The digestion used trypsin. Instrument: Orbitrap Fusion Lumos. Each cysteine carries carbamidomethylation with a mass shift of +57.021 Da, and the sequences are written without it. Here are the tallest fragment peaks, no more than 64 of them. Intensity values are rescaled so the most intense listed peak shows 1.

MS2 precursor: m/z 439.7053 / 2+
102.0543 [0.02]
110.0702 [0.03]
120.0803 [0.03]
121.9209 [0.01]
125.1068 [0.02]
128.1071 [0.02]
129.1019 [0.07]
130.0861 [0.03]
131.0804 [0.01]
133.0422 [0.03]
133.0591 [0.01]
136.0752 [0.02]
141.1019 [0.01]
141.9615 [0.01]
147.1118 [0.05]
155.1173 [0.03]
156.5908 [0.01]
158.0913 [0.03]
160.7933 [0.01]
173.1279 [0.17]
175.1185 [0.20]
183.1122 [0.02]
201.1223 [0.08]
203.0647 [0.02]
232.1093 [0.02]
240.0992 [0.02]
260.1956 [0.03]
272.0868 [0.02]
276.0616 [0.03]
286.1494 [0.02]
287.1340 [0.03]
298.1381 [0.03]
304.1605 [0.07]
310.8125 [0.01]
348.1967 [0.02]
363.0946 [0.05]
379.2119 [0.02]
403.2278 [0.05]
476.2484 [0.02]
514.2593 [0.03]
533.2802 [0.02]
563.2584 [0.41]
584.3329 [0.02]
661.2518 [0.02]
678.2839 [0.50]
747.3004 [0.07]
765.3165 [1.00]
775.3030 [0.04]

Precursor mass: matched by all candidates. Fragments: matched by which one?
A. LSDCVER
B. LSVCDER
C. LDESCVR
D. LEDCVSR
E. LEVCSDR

Choice A, LSDCVER.

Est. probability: 99%
Labelled peaks:
  102.0543 imm(E)
  133.0422 imm(C(cam))
  158.0913 y1-NH3
  173.1279 a2
  175.1185 y1
  183.1122 b2-H2O
  201.1223 b2
  203.0647 internal SD
  276.0616 internal DC
  286.1494 y2-H2O
  287.1340 y2-NH3
  298.1381 b3-H2O
  304.1605 y2
  363.0946 internal SDC
  403.2278 y3
  563.2584 y4
  661.2518 y5-NH3
  678.2839 y5
  747.3004 y6-H2O
  765.3165 y6